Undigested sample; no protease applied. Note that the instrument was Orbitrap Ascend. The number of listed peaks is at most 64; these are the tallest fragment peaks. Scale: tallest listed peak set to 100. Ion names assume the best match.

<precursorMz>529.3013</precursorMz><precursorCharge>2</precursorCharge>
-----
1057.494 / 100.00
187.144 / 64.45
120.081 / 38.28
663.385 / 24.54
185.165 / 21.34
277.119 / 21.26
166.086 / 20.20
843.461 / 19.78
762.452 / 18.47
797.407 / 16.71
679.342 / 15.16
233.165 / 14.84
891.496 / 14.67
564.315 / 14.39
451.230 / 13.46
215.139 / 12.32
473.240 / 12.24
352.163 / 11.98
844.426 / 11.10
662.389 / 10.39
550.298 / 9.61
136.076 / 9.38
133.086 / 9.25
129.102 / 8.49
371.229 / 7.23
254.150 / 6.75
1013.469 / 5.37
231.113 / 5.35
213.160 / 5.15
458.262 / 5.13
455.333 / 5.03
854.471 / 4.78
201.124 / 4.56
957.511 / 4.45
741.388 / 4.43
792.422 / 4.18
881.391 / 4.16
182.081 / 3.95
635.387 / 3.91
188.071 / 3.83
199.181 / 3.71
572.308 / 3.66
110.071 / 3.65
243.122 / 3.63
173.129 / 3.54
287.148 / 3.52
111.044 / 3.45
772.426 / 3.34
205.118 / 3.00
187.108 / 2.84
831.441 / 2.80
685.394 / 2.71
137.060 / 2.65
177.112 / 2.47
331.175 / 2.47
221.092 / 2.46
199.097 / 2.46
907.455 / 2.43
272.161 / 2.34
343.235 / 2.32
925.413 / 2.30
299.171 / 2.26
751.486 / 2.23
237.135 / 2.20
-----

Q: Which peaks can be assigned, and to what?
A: 187.144: a2; 843.461: y7; 215.139: b2; 473.240: y3; 136.076: Y immonium; 371.229: internal-ASLV; 254.150: internal-IAS-H2O; 182.081: y1; 572.308: y4; 772.426: y6; 685.394: y5; 272.161: internal-IAS

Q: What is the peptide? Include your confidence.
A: TIASLVKYY, probability 0.99
Another precursor seems to contribute: VLVDHVVEF, 2+, precursor 528.79. Ions: 166.086: y1; 213.160: b2; 564.315: b5; 663.385: b6; 762.452: b7; 844.426: y7; 891.496: b8; 957.511: y8